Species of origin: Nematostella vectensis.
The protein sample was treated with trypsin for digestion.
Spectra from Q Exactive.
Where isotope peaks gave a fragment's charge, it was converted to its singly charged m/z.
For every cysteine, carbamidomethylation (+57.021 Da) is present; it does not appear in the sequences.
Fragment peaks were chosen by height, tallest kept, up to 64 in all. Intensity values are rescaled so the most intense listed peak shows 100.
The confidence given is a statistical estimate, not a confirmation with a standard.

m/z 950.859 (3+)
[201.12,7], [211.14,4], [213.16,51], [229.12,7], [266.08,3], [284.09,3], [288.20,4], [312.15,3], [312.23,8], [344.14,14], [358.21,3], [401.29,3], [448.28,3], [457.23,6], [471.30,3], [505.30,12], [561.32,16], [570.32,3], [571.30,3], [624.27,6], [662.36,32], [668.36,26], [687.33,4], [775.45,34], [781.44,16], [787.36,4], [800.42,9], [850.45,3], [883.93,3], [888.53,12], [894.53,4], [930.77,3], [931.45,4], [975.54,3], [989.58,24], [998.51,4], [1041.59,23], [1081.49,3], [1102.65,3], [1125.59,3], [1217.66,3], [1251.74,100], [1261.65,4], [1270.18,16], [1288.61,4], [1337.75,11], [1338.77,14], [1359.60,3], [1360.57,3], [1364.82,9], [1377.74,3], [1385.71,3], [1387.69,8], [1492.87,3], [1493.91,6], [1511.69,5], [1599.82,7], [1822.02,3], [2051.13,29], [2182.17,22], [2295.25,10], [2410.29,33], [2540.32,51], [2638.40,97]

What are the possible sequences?
VLVEDIMTQAEEKLPIFILYGSTIK
Confidence: secure, 99%

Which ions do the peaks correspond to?
201.12	internal VE-CO
211.14	internal LP
213.16	b2
229.12	internal VE
312.23	b3
344.14	internal VED
358.21	internal PIF
448.28	y4
457.23	internal LVED
471.30	internal LPIF
505.30	y5
668.36	y6
781.44	y7
800.42	b7
894.53	y8
975.54	y17(2+)
1041.59	y9
1251.74	y11
1261.65	y22-NH3(2+)
1270.18	y22(2+)
1364.82	y12
1599.82	b14
1822.02	y16
2051.13	y18
2182.17	y19
2295.25	y20
2410.29	y21
2638.40	y23

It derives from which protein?
VPS10 domain-containing protein (NEMVEDRAFT_v1g242499, A7S315), residues 448 to 472.